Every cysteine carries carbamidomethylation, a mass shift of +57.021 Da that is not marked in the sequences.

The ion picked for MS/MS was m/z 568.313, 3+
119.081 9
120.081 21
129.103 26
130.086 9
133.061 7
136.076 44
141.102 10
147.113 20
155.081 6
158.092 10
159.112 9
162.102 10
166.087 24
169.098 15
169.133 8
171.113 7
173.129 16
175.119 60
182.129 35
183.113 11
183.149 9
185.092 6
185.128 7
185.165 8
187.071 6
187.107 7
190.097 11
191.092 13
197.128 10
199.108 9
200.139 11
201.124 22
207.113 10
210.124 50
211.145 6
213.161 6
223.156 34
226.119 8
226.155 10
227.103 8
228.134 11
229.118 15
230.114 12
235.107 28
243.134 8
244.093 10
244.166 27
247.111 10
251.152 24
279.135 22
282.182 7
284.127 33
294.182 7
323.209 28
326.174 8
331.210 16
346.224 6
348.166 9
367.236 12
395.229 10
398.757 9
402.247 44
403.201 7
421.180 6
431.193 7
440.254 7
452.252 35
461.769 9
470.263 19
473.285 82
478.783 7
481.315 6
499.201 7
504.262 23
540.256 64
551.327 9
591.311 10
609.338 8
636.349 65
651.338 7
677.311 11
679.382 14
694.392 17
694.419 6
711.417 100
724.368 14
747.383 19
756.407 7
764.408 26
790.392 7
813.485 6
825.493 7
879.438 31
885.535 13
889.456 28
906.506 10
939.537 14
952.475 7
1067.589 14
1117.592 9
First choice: KRPTIDIDQYAAGVR
How sure: 0.99
Elemental formula: C74H123N23O23; Share of listed intensity explained: 34%; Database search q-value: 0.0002; From protein: GTPase (SRIMR7_06395, A0ABY3YUW4); Residues the ladder does not order: K1-D6, G13-V14
Assignments: 136.076 (immonium Y); 158.092 (y1-NH3+); 175.119 (y1+); 228.134 (int. AGV); 331.210 (y3+); 402.247 (y4+); 470.263 (b8++); 473.285 (y5+); 636.349 (y6+); 694.392 (b6-NH3+); 711.417 (b6+); 747.383 (y7-NH3+); 764.408 (y7+); 879.438 (y8+); 939.537 (b8+); 1067.589 (b9+)

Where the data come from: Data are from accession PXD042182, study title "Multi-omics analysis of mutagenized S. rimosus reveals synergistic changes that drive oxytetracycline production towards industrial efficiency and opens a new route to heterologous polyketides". The sample was prepared from Streptomyces rimosus subsp. rimosus. Sample conditions: material: cells. Cleaved with trypsin. Measurements were performed with Q Exactive HF as the instrument. Multiply charged fragments may be listed at their singly charged m/z, since the data were charge-deconvoluted.